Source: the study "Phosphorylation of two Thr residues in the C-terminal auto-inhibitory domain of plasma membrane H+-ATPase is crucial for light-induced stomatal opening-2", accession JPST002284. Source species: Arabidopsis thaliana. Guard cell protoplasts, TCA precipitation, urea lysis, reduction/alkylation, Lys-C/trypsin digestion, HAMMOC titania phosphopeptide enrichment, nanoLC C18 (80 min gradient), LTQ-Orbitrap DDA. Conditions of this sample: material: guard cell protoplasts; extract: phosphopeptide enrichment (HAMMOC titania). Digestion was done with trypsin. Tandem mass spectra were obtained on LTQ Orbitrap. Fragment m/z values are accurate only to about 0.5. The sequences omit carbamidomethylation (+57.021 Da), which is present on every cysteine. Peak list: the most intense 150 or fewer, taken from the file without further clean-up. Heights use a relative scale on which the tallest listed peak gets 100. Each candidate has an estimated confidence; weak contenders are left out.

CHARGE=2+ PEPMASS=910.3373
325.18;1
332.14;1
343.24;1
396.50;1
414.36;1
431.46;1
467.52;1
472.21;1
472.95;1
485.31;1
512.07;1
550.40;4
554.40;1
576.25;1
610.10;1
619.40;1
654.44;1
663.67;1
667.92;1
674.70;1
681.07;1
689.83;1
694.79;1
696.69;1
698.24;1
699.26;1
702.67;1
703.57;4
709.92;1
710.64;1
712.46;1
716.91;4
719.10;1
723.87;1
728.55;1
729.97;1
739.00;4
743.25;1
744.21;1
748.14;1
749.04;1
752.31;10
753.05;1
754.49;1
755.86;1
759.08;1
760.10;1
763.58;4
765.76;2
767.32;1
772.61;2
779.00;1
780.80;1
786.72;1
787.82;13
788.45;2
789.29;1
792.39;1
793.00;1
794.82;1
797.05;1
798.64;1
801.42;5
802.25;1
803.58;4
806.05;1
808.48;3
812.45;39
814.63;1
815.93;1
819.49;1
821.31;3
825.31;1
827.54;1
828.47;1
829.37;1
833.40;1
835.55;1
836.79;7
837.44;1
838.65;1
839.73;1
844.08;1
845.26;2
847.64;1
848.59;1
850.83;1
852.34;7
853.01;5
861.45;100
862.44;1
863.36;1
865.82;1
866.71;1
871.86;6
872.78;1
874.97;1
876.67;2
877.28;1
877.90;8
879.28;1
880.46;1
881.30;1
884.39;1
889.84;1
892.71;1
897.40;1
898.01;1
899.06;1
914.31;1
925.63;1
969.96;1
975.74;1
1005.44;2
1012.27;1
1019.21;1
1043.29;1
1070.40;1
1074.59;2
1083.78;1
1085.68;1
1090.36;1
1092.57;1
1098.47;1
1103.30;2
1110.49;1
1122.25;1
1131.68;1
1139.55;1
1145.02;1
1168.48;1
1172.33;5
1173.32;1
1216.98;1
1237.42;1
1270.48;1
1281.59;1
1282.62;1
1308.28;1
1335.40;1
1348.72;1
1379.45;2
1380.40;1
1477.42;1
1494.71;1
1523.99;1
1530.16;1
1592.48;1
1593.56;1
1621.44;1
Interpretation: KVDAAS(+79.97)RS(+79.97)QS(+79.97)PYAAE (98%)
PTMs: phosphorylation on S6, phosphorylation on S8 and phosphorylation on S10 | Formula: C66H109N20O34P3 | Explained intensity: 51% | Bond coverage: 6 of 14 | Protein match: Serine/arginine-rich splicing factor SC35 (SC35, Q9FMG4) | Protein positions: 289-303 | Organism: Arabidopsis thaliana | Measured neutral mass: 1818.660 Da | Order taken from the database: K1-A4, A5-R7, Q9-S10, P11-A13
Fragment assignments: 550.40 y(5), 703.57 y(11)++, 716.91 b(12)-H3PO4++, 752.31 b(13)-H3PO4++, 787.82 b(14)-H3PO4++ or y(13)-H2O++, 801.42 b(13)++, 808.48 b(7), 836.79 b(14)++, 845.26 y(7), 861.45 parent-H3PO4++, 1005.44 b(9)-H3PO4, 1172.33 b(10)-H3PO4, 1173.32 b(10)-H3PO4 M+1